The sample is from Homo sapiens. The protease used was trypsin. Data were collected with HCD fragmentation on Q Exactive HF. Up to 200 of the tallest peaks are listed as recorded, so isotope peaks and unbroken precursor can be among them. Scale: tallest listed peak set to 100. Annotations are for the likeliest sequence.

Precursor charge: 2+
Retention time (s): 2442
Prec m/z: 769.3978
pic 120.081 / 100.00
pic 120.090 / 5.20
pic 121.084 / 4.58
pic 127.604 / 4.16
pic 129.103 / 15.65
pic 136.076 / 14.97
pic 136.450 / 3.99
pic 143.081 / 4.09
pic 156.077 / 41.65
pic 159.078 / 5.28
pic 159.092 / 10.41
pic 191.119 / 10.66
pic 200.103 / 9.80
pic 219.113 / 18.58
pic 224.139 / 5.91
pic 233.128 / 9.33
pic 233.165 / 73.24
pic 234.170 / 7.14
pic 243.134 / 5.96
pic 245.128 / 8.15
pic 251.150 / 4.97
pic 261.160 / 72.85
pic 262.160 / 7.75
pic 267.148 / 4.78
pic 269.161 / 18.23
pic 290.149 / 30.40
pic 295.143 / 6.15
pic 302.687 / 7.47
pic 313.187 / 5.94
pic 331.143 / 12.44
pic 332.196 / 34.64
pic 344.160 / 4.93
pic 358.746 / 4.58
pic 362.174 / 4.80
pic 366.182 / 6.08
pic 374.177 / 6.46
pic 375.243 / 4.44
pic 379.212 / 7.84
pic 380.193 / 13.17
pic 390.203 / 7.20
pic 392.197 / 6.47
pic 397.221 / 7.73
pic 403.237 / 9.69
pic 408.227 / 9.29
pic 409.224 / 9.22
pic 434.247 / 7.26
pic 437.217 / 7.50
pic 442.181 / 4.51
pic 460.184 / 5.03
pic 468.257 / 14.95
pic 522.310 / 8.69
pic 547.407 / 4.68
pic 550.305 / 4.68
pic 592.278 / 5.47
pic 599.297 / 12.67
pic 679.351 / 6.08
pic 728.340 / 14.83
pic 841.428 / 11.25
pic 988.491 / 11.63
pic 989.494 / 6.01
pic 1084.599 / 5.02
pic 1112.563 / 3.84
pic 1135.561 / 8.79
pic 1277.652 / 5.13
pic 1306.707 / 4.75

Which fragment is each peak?
y1 at 156.077, y2 at 269.161, y3 at 397.221, y4 at 468.257, y5 at 599.297, y6 at 728.340, y7 at 841.428, y8 at 988.491, y9 at 1135.561, b2 at 261.160, b3 at 332.196, b4 at 403.237, b5 at 550.305, y2-H2O at 251.150, y3-H2O at 379.212, y3-NH3 at 380.193, a2 at 233.165, a4 at 375.243, a5 at 522.310, internal AA at 143.081, internal FA-CO at 191.119, internal AQ at 200.103, internal FA at 219.113, internal LE at 243.134, internal FF-CO at 267.148, internal FAA at 290.149, internal FF at 295.143, internal AQL at 313.187, internal MAQ at 331.143, internal AFF at 366.182, internal LEM at 374.177, internal FLE at 390.203, internal FFL at 408.227, internal FAAF at 437.217, internal EMAQ at 460.184, imm. F at 120.081, imm. F 13C at 121.084, a2 13C at 234.170, y8 13C at 989.494

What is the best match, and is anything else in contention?
1. LFAAFFLEMAQLH	almost certain

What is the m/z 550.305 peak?
m/z 550.305 corresponds to b5, i.e. the first 5 residues (LFAAF), charge 1+.